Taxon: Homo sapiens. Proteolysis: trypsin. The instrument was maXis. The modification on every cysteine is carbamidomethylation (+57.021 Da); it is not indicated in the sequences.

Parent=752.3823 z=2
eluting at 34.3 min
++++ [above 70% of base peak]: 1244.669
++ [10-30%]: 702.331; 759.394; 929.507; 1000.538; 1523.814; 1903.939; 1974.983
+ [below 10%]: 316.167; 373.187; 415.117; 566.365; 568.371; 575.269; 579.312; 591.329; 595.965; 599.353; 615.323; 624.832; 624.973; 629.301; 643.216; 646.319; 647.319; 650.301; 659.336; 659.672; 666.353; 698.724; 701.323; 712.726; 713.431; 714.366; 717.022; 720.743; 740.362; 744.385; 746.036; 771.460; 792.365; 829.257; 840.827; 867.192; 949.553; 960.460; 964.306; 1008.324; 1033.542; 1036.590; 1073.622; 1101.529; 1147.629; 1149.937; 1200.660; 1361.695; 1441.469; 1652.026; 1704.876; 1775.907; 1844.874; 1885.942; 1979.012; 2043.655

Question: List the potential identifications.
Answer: VCPFAGILEN[+0.9840]GAVR
Conf.: very likely, 90%

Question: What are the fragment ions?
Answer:
int. PFA: 316.167
int. PFAG: 373.187
b5: 575.269
y6-NH3: 629.301
y6: 646.319
y7: 759.394
y9: 929.507
y10: 1000.538
y11: 1147.629
y12: 1244.669

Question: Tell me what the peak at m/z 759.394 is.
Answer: The signal at m/z 759.394 is annotated y7: the last 7 residues (LENGAVR), charge 1+.

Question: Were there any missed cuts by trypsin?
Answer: Missed cleavages: none.

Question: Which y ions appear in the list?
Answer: y6, y7, y9, y10, y11 and y12.